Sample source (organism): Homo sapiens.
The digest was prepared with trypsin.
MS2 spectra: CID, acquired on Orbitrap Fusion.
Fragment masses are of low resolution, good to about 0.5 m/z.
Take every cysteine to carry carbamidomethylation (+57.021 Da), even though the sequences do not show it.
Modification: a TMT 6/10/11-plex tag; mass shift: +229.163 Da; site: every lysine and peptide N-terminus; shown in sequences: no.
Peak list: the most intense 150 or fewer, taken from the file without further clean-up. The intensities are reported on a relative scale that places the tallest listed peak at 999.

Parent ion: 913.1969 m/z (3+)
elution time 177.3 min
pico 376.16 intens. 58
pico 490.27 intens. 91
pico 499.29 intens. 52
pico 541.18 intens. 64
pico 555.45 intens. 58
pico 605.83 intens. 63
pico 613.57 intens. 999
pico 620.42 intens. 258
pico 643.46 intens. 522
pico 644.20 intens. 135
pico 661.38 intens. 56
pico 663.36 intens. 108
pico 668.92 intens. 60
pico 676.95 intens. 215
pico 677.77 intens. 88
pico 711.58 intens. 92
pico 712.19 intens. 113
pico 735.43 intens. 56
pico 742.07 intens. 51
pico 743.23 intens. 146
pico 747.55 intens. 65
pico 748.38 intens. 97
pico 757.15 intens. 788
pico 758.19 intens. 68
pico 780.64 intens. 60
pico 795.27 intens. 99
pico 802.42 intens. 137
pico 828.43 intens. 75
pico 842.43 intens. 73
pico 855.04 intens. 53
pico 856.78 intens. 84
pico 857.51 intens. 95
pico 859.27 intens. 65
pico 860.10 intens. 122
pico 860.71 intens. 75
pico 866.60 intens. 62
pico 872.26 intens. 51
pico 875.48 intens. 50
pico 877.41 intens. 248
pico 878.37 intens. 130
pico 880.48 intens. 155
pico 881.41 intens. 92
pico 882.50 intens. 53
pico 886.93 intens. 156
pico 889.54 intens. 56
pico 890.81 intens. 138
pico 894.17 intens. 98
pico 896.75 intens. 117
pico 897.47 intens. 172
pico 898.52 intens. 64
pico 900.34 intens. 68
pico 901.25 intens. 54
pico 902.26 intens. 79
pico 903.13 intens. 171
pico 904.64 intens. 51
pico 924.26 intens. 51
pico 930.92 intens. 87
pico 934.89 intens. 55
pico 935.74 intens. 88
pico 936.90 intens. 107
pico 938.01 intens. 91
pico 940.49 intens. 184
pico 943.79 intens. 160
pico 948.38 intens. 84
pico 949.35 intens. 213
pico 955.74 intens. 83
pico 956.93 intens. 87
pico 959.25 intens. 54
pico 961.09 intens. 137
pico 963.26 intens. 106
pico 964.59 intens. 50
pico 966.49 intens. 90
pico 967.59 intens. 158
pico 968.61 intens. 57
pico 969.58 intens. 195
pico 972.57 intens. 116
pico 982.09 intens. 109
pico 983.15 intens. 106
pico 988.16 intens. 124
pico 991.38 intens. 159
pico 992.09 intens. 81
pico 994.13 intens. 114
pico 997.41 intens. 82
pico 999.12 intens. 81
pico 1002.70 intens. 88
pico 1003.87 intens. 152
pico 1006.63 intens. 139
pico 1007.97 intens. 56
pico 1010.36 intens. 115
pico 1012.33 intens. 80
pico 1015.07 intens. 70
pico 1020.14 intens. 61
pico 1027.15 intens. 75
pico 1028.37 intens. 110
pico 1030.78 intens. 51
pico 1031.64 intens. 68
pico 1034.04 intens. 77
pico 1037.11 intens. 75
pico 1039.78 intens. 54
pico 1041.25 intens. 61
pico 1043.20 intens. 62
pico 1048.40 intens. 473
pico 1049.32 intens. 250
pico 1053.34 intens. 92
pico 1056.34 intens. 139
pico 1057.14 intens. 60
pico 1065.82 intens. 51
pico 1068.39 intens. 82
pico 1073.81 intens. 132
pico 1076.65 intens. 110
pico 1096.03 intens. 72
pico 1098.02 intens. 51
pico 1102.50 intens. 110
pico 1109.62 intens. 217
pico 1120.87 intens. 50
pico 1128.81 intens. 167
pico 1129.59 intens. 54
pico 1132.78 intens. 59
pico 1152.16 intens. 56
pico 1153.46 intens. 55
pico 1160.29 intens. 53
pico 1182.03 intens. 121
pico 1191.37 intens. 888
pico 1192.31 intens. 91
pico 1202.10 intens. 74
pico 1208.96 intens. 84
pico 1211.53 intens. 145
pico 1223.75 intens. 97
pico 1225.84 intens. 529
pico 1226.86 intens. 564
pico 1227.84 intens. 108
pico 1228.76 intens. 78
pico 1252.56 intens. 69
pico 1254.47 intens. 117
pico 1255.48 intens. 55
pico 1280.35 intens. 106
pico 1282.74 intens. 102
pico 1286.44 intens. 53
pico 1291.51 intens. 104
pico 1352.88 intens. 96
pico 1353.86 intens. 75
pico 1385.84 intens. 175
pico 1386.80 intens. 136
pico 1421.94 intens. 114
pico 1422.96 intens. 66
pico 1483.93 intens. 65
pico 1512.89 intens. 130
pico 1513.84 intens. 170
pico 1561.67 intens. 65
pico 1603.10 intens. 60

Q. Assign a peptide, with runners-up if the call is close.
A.
#1 SPPGPHGLGPLLCPPGAFLPGLK, 99%

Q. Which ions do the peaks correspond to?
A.
- 613.57: y10^2
- 620.42: b11^2
- 643.46: y4
- 676.95: b12^2
- 757.15: b13^2
- 802.42: b6
- 855.04: y14^2
- 972.57: b8
- 1031.64: y8
- 1037.11: y18^2
- 1048.40: b19^2
- 1128.81: y9
- 1211.53: y22^2
- 1225.84: y10
- 1352.88: b12
- 1353.86: b12+i
- 1385.84: y11
- 1386.80: y11+i
- 1512.89: b13

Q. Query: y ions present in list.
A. y4, y8, y9, y10, y11, y14, y18 and y22.